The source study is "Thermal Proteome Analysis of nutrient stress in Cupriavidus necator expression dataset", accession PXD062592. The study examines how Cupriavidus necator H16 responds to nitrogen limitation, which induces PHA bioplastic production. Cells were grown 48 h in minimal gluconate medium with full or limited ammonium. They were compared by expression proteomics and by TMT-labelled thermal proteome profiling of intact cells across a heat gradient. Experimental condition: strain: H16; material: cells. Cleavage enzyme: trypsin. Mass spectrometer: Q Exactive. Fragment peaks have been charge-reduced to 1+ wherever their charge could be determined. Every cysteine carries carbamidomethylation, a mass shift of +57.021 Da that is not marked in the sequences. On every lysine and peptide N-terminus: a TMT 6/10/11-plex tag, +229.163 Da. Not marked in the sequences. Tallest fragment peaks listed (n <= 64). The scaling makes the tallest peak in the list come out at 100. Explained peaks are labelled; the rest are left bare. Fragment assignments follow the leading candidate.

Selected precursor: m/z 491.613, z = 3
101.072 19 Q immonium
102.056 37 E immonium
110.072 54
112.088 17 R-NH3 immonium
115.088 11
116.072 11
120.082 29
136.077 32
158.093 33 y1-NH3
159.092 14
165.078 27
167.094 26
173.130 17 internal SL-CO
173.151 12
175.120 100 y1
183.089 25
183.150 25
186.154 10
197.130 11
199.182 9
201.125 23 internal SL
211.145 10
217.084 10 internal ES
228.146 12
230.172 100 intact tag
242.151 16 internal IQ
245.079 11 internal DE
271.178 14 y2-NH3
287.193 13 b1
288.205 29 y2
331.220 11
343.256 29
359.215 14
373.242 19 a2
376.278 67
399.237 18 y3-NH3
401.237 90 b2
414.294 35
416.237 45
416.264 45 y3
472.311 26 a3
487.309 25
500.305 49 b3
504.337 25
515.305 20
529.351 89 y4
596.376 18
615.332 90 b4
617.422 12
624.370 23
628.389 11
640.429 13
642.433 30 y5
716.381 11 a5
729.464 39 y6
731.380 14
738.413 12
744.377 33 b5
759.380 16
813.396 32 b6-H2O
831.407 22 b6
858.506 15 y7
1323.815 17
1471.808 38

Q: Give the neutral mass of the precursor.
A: First m/z − 1.00728, then × 3: 1471.817 Da.

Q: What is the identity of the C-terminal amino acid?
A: The residue is arginine (R).

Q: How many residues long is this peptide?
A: It has 11 residues.

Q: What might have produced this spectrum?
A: GNVDESLIQLR - secure

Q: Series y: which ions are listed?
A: y1, y2, y3, y4, y5, y6 and y7.

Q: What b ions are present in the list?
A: b1, b2, b3, b4, b5 and b6.

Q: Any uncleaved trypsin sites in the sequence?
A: Zero.

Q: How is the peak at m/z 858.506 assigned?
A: mz=858.506; ion=y7; description=the last 7 residues (ESLIQLR), charge 1+